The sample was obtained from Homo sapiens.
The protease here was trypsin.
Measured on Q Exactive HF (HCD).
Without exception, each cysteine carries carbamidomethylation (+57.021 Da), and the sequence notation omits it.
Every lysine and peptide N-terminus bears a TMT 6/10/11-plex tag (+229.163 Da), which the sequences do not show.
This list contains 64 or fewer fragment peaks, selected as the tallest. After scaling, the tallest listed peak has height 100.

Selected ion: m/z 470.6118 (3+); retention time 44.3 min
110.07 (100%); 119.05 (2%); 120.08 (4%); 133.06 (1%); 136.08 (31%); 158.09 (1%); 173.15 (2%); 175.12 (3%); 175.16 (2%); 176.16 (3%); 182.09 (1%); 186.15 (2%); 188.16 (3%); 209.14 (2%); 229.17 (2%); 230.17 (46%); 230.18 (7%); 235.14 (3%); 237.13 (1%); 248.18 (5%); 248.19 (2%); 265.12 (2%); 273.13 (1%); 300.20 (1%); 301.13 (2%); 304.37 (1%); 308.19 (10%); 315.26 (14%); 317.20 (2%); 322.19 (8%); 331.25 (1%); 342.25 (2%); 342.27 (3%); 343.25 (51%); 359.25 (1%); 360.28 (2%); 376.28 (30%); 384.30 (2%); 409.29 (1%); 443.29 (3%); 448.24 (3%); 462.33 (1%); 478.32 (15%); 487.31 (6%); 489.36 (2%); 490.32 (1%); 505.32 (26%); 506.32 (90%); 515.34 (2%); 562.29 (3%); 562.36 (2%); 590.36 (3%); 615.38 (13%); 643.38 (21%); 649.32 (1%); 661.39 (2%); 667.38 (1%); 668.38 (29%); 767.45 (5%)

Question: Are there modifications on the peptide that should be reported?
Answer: Modifications to report: none.

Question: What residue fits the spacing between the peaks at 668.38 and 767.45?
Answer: The separation is 99.07, consistent with valine (V) at residue mass 99.07.

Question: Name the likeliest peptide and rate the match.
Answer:
  LYHVYEK, firm

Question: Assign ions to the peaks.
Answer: 110.07 -> imm. H | 136.08 -> imm. Y | 209.14 -> int. HV-CO | 230.17 -> tag ion | 237.13 -> int. HV | 273.13 -> int. YH-CO | 301.13 -> int. YH | 315.26 -> a1 | 322.19 -> b3²⁺ | 343.25 -> b1 | 359.25 -> y1-NH3 | 376.28 -> y1 | 478.32 -> a2 | 487.31 -> y2-H2O | 505.32 -> y2 | 506.32 -> b2 | 615.38 -> a3 | 643.38 -> b3 | 668.38 -> y3 | 767.45 -> y4

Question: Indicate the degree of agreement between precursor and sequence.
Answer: Calculation gives m/z 470.6113, hence an error of +1.1 ppm.

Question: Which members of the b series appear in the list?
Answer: b1, b2 and b3.